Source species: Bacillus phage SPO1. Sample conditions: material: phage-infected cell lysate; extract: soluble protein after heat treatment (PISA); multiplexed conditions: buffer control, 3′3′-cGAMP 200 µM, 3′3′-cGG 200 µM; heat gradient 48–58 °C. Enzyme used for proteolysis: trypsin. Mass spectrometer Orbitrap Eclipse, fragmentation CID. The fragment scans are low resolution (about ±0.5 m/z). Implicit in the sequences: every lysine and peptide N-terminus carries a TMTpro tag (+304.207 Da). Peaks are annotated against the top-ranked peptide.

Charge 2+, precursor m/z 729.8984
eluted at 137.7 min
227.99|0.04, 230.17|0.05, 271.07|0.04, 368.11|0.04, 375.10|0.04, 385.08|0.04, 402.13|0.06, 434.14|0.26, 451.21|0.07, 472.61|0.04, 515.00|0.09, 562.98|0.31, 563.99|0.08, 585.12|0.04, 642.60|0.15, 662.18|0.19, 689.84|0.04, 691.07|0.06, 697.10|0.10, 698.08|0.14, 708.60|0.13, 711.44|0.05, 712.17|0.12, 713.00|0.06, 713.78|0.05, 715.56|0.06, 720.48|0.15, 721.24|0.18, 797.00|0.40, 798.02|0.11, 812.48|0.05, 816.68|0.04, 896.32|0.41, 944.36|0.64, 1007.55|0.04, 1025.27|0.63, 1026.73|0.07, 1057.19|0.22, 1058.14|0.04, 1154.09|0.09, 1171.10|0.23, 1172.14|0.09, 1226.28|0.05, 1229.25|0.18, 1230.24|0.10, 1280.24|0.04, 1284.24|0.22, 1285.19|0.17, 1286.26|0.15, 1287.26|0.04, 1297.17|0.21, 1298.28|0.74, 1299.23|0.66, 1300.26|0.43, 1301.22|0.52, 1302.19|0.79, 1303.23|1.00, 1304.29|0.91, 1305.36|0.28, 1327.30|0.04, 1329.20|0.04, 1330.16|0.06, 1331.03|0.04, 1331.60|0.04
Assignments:
* 402.13 = y3
* 515.00 = y4
* 662.18 = y5
* 896.32 = y7
* 1025.27 = y8
* 434.14 = b1
* 562.98 = b2
* 797.00 = b4
* 944.36 = b5
* 1057.19 = b6
* 1171.10 = b7
* 1284.24 = b8
* 385.08 = y3-NH3
* 698.08 = a3
* 720.48 = prec-H2O^2+
* 563.99 = b2 isotope
* 798.02 = b4 isotope
* 1058.14 = b6 isotope
* 1172.14 = b7 isotope
* 1285.19 = b8 isotope
First choice: EEYAFLNLR
Estimated probability: 99%
Next best: none found
Calculated monoisotopic mass: 1457.7839 Da | Precursor error: -1.1 ppm | Residues the ladder does not order: Y3-A4